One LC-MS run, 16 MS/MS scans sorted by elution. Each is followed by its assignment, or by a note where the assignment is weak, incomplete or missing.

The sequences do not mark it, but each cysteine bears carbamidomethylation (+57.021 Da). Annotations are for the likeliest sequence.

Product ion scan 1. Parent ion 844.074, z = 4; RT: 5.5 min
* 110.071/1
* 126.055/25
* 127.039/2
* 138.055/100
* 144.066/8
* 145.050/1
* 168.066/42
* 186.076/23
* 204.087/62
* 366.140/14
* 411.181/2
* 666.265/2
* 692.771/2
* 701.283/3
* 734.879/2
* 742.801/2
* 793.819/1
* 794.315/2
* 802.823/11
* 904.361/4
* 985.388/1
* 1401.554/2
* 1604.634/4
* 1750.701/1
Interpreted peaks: none made
Peptide: no reliable match

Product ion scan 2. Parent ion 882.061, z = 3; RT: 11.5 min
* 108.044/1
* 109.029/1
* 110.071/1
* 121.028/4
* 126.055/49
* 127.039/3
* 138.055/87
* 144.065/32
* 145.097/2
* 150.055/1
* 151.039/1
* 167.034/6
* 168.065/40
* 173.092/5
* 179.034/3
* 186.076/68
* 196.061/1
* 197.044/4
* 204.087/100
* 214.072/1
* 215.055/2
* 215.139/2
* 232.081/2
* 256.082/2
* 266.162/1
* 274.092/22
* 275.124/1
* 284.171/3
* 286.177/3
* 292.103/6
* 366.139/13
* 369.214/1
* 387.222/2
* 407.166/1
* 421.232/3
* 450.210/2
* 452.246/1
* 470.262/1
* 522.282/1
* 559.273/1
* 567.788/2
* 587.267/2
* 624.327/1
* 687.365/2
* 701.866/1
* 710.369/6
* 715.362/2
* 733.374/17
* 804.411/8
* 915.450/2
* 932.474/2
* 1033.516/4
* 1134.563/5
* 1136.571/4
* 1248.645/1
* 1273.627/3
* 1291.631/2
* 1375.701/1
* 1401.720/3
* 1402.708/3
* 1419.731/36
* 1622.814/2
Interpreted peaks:
m/z 284.17: y2
m/z 421.23: y3
m/z 522.28: y4
m/z 733.37: y6
m/z 804.41: y7
m/z 932.47: y8
m/z 1033.52: y9
m/z 1134.56: y10
m/z 567.79: y10^2
m/z 624.33: y11^2
m/z 173.09: b2
m/z 286.18: b3
m/z 387.22: b4
m/z 687.37: b7
m/z 1136.57: b11
m/z 1273.63: b12
m/z 266.16: y2-18
m/z 715.36: y6-18
m/z 915.45: y8-17
m/z 559.27: y10-17^2
m/z 369.21: b4-18
m/z 470.26: b5-18
m/z 145.10: a2
m/z 138.06: oxonium HexNAc fragment
m/z 144.07: oxonium HexNAc fragment
m/z 168.07: oxonium HexNAc-2H2O
m/z 186.08: oxonium HexNAc-H2O
m/z 204.09: oxonium HexNAc
m/z 274.09: oxonium NeuAc-H2O
m/z 292.10: oxonium NeuAc
m/z 366.14: oxonium HexHexNAc
m/z 710.37: Y0^2
m/z 1419.73: Y0
m/z 1622.81: Y1
m/z 215.14: int. IT
m/z 275.12: int. HH
m/z 450.21: int. PNTH
m/z 587.27: int. PNTHH
m/z 110.07: Imm-H
Peptide: TAITTQAPNTHHK with O-linked sugar of composition HexNAc3Hex2NeuAc1 (+1224.439 Da); the site is not settled
Certainty: fairly high
Other possibilities: none

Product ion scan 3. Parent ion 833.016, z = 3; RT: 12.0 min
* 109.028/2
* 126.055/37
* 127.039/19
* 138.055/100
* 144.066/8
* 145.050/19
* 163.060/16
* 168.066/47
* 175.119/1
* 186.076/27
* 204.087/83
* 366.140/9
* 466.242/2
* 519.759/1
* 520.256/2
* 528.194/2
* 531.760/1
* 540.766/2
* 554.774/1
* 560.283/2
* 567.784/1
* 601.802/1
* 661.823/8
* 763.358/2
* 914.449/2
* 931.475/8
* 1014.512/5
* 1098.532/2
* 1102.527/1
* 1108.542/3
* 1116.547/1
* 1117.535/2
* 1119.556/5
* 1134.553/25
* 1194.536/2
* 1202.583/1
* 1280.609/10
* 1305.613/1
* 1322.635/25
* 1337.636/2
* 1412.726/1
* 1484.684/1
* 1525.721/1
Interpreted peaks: none made
Peptide: no confident match

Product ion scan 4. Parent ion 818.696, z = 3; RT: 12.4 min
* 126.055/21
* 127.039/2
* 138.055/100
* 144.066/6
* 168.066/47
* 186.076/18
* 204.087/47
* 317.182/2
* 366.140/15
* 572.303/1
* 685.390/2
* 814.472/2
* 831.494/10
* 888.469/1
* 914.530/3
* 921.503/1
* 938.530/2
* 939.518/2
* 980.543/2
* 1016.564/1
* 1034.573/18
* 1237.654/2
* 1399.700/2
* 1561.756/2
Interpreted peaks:
m/z 572.30: b5
m/z 685.39: b6
m/z 138.06: oxonium HexNAc fragment
m/z 144.07: oxonium HexNAc fragment
m/z 168.07: oxonium HexNAc-2H2O
m/z 186.08: oxonium HexNAc-H2O
m/z 204.09: oxonium HexNAc
m/z 366.14: oxonium HexHexNAc
m/z 831.49: Y0
m/z 1034.57: Y1
m/z 1237.65: Y2
m/z 1399.70: Y3
m/z 1561.76: Y4
Peptide: KN(HexNAc4Hex5)ISEIK
Certainty: fairly high
Other possibilities: none
Bonds covered: 2 of 6
Species: Mus musculus
Residues the ladder does not order: K1-E5

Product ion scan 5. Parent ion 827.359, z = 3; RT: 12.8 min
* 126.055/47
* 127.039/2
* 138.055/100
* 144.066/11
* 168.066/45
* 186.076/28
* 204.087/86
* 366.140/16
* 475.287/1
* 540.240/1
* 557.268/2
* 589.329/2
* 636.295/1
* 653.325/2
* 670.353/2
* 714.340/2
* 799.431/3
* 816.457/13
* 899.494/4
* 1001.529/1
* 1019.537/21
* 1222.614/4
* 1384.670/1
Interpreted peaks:
m/z 475.29: y4
m/z 589.33: y5
m/z 557.27: b5
m/z 670.35: b6
m/z 540.24: b5-17
m/z 653.33: b6-17
m/z 138.06: oxonium HexNAc fragment
m/z 144.07: oxonium HexNAc fragment
m/z 168.07: oxonium HexNAc-2H2O
m/z 186.08: oxonium HexNAc-H2O
m/z 204.09: oxonium HexNAc
m/z 366.14: oxonium HexHexNAc
m/z 816.46: Y0
m/z 1019.54: Y1
m/z 1222.61: Y2
m/z 1384.67: Y3
Peptide: LN(HexNAc5Hex4)NSQIK
Certainty: fairly high
Other possibilities: none
Bonds covered: 4 of 6
Species: Mus musculus
Residues the ladder does not order: L1-N2, S4-Q5

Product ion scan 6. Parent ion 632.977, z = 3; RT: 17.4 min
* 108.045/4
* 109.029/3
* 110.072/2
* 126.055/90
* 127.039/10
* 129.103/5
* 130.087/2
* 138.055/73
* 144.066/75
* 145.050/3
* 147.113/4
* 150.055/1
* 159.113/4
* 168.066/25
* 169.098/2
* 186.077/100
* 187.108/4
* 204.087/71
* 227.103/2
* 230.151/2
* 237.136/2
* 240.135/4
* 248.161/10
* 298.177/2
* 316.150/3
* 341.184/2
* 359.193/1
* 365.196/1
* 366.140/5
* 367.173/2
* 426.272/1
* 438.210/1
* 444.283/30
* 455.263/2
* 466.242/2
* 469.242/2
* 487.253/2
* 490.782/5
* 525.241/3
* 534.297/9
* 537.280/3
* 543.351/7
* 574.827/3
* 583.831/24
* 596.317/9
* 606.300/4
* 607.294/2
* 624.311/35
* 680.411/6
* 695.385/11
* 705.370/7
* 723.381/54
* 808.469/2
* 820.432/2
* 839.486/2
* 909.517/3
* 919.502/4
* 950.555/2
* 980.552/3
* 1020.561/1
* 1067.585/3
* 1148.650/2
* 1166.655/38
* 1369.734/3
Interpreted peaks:
m/z 147.11: y1
m/z 248.16: y2
m/z 444.28: y4
m/z 543.35: y5
m/z 680.41: y6
m/z 808.47: y7
m/z 909.52: y8
m/z 455.26: y8^2
m/z 980.55: y9
m/z 490.78: y9^2
m/z 1067.59: y10
m/z 534.30: y10^2
m/z 187.11: b2
m/z 359.19: b4
m/z 487.25: b5
m/z 624.31: b6
m/z 723.38: b7
m/z 820.43: b8
m/z 919.50: b9
m/z 129.10: y1-18
m/z 130.09: y1-17
m/z 426.27: y4-18
m/z 169.10: b2-18
m/z 240.14: b3-18
m/z 341.18: b4-18
m/z 469.24: b5-18
m/z 606.30: b6-18
m/z 705.37: b7-18
m/z 159.11: a2
m/z 230.15: a3
m/z 596.32: a6
m/z 695.39: a7
m/z 138.06: oxonium HexNAc fragment
m/z 144.07: oxonium HexNAc fragment
m/z 168.07: oxonium HexNAc-2H2O
m/z 186.08: oxonium HexNAc-H2O
m/z 204.09: oxonium HexNAc
m/z 366.14: oxonium HexHexNAc
m/z 583.83: Y0^2
m/z 1166.66: Y0
m/z 1369.73: Y1
m/z 237.14: int. HV
m/z 298.18: int. PVT
m/z 365.20: int. QHV
m/z 367.17: int. TQH
m/z 438.21: int. ATQH
m/z 466.24: int. TQHV
m/z 110.07: Imm-H
Peptide: VSATQHVPVTK with O-linked sugar of composition HexNAc2Hex2 (+730.264 Da); the site is not settled
Certainty: fairly high
Other possibilities: none

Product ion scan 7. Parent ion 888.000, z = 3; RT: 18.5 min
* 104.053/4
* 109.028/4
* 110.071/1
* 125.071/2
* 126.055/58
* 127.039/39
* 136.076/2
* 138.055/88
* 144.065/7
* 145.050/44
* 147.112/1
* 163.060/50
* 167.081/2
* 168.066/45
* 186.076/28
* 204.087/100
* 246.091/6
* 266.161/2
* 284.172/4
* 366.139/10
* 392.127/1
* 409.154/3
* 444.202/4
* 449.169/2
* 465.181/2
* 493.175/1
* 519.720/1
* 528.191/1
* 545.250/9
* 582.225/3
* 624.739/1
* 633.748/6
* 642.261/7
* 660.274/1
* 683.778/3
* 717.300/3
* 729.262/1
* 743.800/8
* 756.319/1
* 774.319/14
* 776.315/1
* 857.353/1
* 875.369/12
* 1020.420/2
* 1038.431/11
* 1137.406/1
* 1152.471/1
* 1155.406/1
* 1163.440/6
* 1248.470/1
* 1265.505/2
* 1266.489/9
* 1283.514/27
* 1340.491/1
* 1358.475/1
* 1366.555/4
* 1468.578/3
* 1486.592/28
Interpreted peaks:
m/z 147.11: y1
m/z 284.17: y2
m/z 444.20: y3
m/z 545.25: y4
m/z 660.27: y5
m/z 717.30: y6
m/z 774.32: y7
m/z 875.37: y8
m/z 1038.43: y9
m/z 519.72: y9^2
m/z 1152.47: y10
m/z 246.09: b2
m/z 409.15: b3
m/z 1137.41: b10
m/z 266.16: y2-18
m/z 642.26: y5-18
m/z 857.35: y8-18
m/z 1020.42: y9-18
m/z 392.13: b3-17
m/z 493.18: b4-17
m/z 138.06: oxonium HexNAc fragment
m/z 144.07: oxonium HexNAc fragment
m/z 168.07: oxonium HexNAc-2H2O
m/z 186.08: oxonium HexNAc-H2O
m/z 204.09: oxonium HexNAc
m/z 366.14: oxonium HexHexNAc
m/z 528.19: oxonium Hex2HexNAc
m/z 743.80: Y1^2
m/z 1283.51: Y0
m/z 1486.59: Y1
m/z 104.05: Imm-M
m/z 110.07: Imm-H
m/z 136.08: Imm-Y
Peptide: MN(HexNAc2Hex6)YTGGDTCHK
Certainty: fairly high
Other possibilities: none
Bonds covered: 10 of 10
Species: Mus musculus
Residues the ladder does not order: none

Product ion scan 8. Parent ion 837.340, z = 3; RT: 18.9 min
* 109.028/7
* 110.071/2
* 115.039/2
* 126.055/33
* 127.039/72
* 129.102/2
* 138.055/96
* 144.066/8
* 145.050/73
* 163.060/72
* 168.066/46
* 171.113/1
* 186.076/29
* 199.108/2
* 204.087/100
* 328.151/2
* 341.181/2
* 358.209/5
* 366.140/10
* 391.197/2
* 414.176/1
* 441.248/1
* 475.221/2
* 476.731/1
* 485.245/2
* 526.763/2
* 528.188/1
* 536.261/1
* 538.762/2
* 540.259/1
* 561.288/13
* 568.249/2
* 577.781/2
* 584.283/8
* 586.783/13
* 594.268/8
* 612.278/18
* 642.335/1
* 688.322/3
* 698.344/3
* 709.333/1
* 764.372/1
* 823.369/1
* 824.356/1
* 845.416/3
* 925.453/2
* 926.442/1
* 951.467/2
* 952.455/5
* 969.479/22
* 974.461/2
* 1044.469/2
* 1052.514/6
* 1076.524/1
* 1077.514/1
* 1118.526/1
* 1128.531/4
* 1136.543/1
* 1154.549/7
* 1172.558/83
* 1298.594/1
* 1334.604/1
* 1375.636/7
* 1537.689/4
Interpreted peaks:
m/z 358.21: y3
m/z 642.34: y5
m/z 199.11: b2
m/z 328.15: b3
m/z 475.22: b4
m/z 612.28: b5
m/z 709.33: b6
m/z 823.37: b7
m/z 129.10: y1-18
m/z 341.18: y3-17
m/z 594.27: b5-18
m/z 171.11: a2
m/z 584.28: a5
m/z 138.06: oxonium HexNAc fragment
m/z 144.07: oxonium HexNAc fragment
m/z 168.07: oxonium HexNAc-2H2O
m/z 186.08: oxonium HexNAc-H2O
m/z 204.09: oxonium HexNAc
m/z 366.14: oxonium HexHexNAc
m/z 485.25: Y0^2
m/z 528.19: oxonium Hex2HexNAc
m/z 586.78: Y1^2
m/z 688.32: Y2^2
m/z 969.48: Y0
m/z 1172.56: Y1
m/z 1375.64: Y2
m/z 1537.69: Y3
m/z 414.18: int. EFH
m/z 110.07: Imm-H
Peptide: TPEFHPN(HexNAc2Hex7)K
Certainty: fairly high
Other possibilities: none
Bonds covered: 6 of 7
Species: Mus musculus
Residues the ladder does not order: T1-P2

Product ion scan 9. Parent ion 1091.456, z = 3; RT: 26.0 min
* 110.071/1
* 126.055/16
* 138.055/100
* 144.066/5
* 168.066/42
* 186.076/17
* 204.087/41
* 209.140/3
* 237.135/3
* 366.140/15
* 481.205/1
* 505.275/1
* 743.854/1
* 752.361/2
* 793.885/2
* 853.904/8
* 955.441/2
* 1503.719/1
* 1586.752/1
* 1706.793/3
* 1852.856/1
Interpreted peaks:
m/z 505.28: y4
m/z 237.14: b2
m/z 481.21: b4
m/z 209.14: a2
m/z 138.06: oxonium HexNAc fragment
m/z 144.07: oxonium HexNAc fragment
m/z 168.07: oxonium HexNAc-2H2O
m/z 186.08: oxonium HexNAc-H2O
m/z 204.09: oxonium HexNAc
m/z 366.14: oxonium HexHexNAc
m/z 752.36: Y0^2
m/z 853.90: Y1^2
m/z 955.44: Y2^2
m/z 1503.72: Y0
m/z 1706.79: Y1
m/z 1852.86: Y1+Fuc
m/z 110.07: Imm-H
Peptide: HVEDKFN(HexNAc4Hex5Fuc1)ETTQR
Certainty: fairly high
Other possibilities: none
Bonds covered: 3 of 11
Species: Mus musculus
Residues the ladder does not order: H1-V2, E3-D4, K5-E8, T9-R12

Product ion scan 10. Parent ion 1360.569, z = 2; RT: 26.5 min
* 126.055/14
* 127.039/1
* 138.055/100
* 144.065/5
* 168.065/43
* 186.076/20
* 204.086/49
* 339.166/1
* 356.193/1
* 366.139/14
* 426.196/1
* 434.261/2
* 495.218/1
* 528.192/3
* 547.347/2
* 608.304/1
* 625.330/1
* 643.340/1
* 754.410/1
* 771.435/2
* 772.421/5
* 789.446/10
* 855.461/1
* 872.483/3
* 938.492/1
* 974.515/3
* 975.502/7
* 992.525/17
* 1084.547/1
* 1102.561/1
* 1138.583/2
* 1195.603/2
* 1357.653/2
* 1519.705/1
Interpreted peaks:
m/z 434.26: y4
m/z 547.35: y5
m/z 356.19: b3
m/z 643.34: b6
m/z 339.17: b3-17
m/z 426.20: b4-17
m/z 625.33: b6-18
m/z 138.06: oxonium HexNAc fragment
m/z 144.07: oxonium HexNAc fragment
m/z 168.07: oxonium HexNAc-2H2O
m/z 186.08: oxonium HexNAc-H2O
m/z 204.09: oxonium HexNAc
m/z 366.14: oxonium HexHexNAc
m/z 528.19: oxonium Hex2HexNAc
m/z 789.45: Y0
m/z 992.53: Y1
m/z 1138.58: Y1+Fuc
m/z 1195.60: Y2
m/z 1357.65: Y3
m/z 1519.71: Y4
Peptide: QN(HexNAc4Hex6Fuc1)LSSIK
Certainty: fairly high
Other possibilities: none
Bonds covered: 3 of 6
Species: Mus musculus
Residues the ladder does not order: Q1-N2, S4-I6

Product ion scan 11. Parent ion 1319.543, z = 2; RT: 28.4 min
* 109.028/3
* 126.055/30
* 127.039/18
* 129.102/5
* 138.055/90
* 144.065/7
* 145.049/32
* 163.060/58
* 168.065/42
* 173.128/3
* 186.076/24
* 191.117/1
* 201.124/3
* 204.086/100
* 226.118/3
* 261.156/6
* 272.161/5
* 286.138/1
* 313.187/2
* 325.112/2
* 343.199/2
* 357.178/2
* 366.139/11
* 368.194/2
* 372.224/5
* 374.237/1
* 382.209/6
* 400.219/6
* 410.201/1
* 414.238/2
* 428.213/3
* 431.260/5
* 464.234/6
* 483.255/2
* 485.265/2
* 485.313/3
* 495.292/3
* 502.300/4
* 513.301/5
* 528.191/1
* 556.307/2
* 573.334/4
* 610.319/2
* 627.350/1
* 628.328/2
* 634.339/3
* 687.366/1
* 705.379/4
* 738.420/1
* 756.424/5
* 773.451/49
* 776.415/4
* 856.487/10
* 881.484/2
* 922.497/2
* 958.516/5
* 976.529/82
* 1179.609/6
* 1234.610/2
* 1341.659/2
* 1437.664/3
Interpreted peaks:
m/z 261.16: y2
m/z 374.24: y3
m/z 431.26: y4
m/z 502.30: y5
m/z 573.33: y6
m/z 201.12: b2
m/z 272.16: b3
m/z 343.20: b4
m/z 400.22: b5
m/z 513.30: b6
m/z 627.35: b7
m/z 129.10: y1-18
m/z 414.24: y4-17
m/z 485.27: y5-17
m/z 556.31: y6-17
m/z 382.21: b5-18
m/z 495.29: b6-18
m/z 610.32: b7-17
m/z 173.13: a2
m/z 372.22: a5
m/z 138.06: oxonium HexNAc fragment
m/z 144.07: oxonium HexNAc fragment
m/z 168.07: oxonium HexNAc-2H2O
m/z 186.08: oxonium HexNAc-H2O
m/z 204.09: oxonium HexNAc
m/z 366.14: oxonium HexHexNAc
m/z 528.19: oxonium Hex2HexNAc
m/z 773.45: Y0
m/z 976.53: Y1
m/z 1179.61: Y2
m/z 1341.66: Y3
m/z 313.19: int. LAAG
Peptide: SLAAGLN(HexNAc2Hex9)K
Certainty: fairly high
Other possibilities: none
Bonds covered: 6 of 7
Species: Mus musculus
Residues the ladder does not order: S1-L2

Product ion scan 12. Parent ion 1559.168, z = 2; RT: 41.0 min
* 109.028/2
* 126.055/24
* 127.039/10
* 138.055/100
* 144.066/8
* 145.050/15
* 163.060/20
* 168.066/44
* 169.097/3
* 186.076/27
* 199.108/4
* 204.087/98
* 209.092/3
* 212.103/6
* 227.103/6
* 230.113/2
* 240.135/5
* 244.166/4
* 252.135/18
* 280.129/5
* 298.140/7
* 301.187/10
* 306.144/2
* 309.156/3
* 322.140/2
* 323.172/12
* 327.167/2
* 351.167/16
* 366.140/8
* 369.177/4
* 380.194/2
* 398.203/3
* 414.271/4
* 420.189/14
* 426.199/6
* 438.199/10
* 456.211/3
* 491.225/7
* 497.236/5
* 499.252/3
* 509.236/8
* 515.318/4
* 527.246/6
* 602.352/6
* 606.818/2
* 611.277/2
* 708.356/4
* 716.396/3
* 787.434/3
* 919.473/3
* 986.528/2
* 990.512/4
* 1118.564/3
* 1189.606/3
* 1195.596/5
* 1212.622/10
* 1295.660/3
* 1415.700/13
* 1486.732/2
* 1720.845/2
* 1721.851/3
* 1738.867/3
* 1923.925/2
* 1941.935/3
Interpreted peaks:
m/z 244.17: y2
m/z 301.19: y3
m/z 414.27: y4
m/z 515.32: y5
m/z 602.35: y6
m/z 716.40: y7
m/z 787.43: y8
m/z 986.53: y10
m/z 1212.62: y12
m/z 606.82: y12^2
m/z 227.10: b2
m/z 298.14: b3
m/z 369.18: b4
m/z 456.21: b5
m/z 527.25: b6
m/z 1195.60: y12-17
m/z 209.09: b2-18
m/z 280.13: b3-18
m/z 351.17: b4-18
m/z 438.20: b5-18
m/z 509.24: b6-18
m/z 199.11: a2
m/z 499.25: a6
m/z 138.06: oxonium HexNAc fragment
m/z 144.07: oxonium HexNAc fragment
m/z 168.07: oxonium HexNAc-2H2O
m/z 186.08: oxonium HexNAc-H2O
m/z 204.09: oxonium HexNAc
m/z 366.14: oxonium HexHexNAc
m/z 1738.87: Y0
m/z 1941.94: Y1
m/z 169.10: int. PA
m/z 212.10: int. AAS-18
m/z 230.11: int. AAS
m/z 240.14: int. PAA
m/z 327.17: int. PAAS
m/z 398.20: int. PAASA
m/z 426.20: int. PEAQ
m/z 497.24: int. PEAQA
m/z 611.28: int. PEAQAN
Peptide: EPAASAPEAQAN(HexNAc2Hex6)STLGPK
Certainty: fairly high
Other possibilities: none
Bonds covered: 13 of 17
Species: Mus musculus
Residues the ladder does not order: E1-P2, P7-E8, A9-Q10, P17-K18

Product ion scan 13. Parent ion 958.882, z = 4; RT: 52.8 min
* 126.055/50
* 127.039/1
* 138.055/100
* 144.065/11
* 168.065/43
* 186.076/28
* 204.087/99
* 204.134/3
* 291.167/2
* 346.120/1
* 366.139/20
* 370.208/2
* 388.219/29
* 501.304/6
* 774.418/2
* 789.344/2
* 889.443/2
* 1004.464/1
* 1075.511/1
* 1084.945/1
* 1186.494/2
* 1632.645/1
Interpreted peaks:
m/z 204.13: y2
m/z 291.17: y3
m/z 388.22: y4
m/z 501.30: y5
m/z 774.42: y7
m/z 889.44: y8
m/z 1004.46: y9
m/z 1075.51: y10
m/z 346.12: b3
m/z 370.21: y4-18
m/z 138.06: oxonium HexNAc fragment
m/z 144.07: oxonium HexNAc fragment
m/z 168.07: oxonium HexNAc-2H2O
m/z 186.08: oxonium HexNAc-H2O
m/z 204.09: oxonium HexNAc
m/z 366.14: oxonium HexHexNAc
m/z 1084.95: Y0^2
m/z 1186.49: Y1^2
Peptide: GQCGTCTN(HexNAc5Hex4)NTADDCILPSGK
Certainty: fairly high
Other possibilities: none
Bonds covered: 9 of 19
Residues the ladder does not order: G1-C3, G4-T10, C14-I15, G19-K20

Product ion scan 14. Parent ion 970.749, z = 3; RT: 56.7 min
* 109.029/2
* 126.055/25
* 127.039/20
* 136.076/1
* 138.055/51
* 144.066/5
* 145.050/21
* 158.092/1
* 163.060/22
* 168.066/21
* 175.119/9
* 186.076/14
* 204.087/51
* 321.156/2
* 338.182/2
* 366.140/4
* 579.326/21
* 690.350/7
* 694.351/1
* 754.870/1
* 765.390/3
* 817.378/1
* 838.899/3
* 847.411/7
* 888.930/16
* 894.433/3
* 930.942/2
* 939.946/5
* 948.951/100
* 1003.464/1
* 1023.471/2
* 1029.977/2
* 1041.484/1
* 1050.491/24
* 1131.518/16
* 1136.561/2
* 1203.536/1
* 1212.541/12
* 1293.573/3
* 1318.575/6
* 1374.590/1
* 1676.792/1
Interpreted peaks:
m/z 175.12: y1
m/z 338.18: y2
m/z 579.33: y4
m/z 694.35: y5
m/z 765.39: y6
m/z 894.43: y7
m/z 1023.47: y8
m/z 1136.56: y9
m/z 690.35: y11^2
m/z 754.87: y12^2
m/z 321.16: y2-17
m/z 158.09: a2
m/z 138.06: oxonium HexNAc fragment
m/z 144.07: oxonium HexNAc fragment
m/z 168.07: oxonium HexNAc-2H2O
m/z 186.08: oxonium HexNAc-H2O
m/z 204.09: oxonium HexNAc
m/z 366.14: oxonium HexHexNAc
m/z 847.41: Y0^2
m/z 948.95: Y1^2
m/z 1050.49: Y2^2
m/z 1131.52: Y3^2
m/z 1212.54: Y4^2
m/z 1293.57: Y5^2
m/z 136.08: Imm-Y
Peptide: AN(HexNAc2Hex5)ESRLEEADQLYR
Certainty: fairly high
Other possibilities: none
Bonds covered: 10 of 13
Species: Mus musculus
Residues the ladder does not order: A1-N2, S4-R5, Q11-L12

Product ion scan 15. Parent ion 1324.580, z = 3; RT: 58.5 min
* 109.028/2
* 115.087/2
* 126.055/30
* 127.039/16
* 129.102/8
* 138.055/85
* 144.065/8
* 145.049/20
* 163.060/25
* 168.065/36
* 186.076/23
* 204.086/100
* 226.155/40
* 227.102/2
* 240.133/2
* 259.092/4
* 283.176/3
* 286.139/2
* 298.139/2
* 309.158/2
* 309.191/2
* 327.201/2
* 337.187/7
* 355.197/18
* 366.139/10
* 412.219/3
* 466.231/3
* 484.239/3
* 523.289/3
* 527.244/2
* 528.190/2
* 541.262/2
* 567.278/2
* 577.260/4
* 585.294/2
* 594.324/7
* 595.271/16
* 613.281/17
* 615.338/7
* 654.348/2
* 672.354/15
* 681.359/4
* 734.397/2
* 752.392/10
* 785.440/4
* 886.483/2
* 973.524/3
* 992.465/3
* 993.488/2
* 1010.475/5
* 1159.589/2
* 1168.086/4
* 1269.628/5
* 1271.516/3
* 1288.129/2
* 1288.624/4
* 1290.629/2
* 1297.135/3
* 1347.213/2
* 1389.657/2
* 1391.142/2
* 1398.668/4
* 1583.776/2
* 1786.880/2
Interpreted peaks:
m/z 615.34: y5
m/z 672.35: y6
m/z 785.44: y7
m/z 886.48: y8
m/z 973.52: y9
m/z 1583.78: y15
m/z 1168.09: y23^2
m/z 259.09: b2
m/z 484.24: b4
m/z 613.28: b5
m/z 1010.48: b10
m/z 654.35: y6-18
m/z 1269.63: y12-17
m/z 1159.59: y23-17^2
m/z 466.23: b4-18
m/z 595.27: b5-18
m/z 298.14: b5-18^2
m/z 992.47: b10-18
m/z 138.06: oxonium HexNAc fragment
m/z 144.07: oxonium HexNAc fragment
m/z 168.07: oxonium HexNAc-2H2O
m/z 186.08: oxonium HexNAc-H2O
m/z 204.09: oxonium HexNAc
m/z 366.14: oxonium HexHexNAc
m/z 528.19: oxonium Hex2HexNAc
m/z 1297.14: Y0^2
m/z 1398.67: Y1^2
m/z 226.16: int. PK
m/z 227.10: int. EP
m/z 240.13: int. PAA
m/z 283.18: int. GPK
m/z 337.19: int. EPK-18
m/z 355.20: int. EPK
m/z 412.22: int. GPKE
m/z 523.29: int. PKEPA
m/z 594.32: int. PKEPAA
Peptide: EEPKEPAASAPEAQAN(HexNAc2Hex6)STLGPKEEL
Certainty: fairly high
Other possibilities: none
Bonds covered: 9 of 24
Species: Mus musculus
Residues the ladder does not order: P3-K4, P6-A10, P11-N16, P21-L25

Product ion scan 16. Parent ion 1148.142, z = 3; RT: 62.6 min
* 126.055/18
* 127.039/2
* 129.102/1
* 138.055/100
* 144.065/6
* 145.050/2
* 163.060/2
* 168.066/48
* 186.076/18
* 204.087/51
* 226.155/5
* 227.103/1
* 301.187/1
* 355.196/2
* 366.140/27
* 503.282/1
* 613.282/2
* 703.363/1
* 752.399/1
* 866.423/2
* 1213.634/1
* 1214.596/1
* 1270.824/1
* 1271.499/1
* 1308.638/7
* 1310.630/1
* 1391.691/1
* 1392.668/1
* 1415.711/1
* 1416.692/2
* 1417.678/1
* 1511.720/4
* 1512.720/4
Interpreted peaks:
m/z 503.28: y5
m/z 703.36: y7
m/z 866.42: y8
m/z 129.10: y1-18
m/z 138.06: oxonium HexNAc fragment
m/z 144.07: oxonium HexNAc fragment
m/z 168.07: oxonium HexNAc-2H2O
m/z 186.08: oxonium HexNAc-H2O
m/z 204.09: oxonium HexNAc
m/z 366.14: oxonium HexHexNAc
m/z 1308.64: Y0
m/z 1511.72: Y1
m/z 1512.72: Y1 iso1
Peptide: NASGIYAEIDGAK plus an N-glycan near 2134 Da; its composition is open
Certainty: fairly high
Other possibilities: none

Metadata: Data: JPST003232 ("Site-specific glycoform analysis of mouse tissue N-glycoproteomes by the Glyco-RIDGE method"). The specimen is from Mus musculus. The sample: material: pancreas. The protein sample was treated with trypsin for digestion. The experiment used LTQ Orbitrap Velos as its mass spectrometer.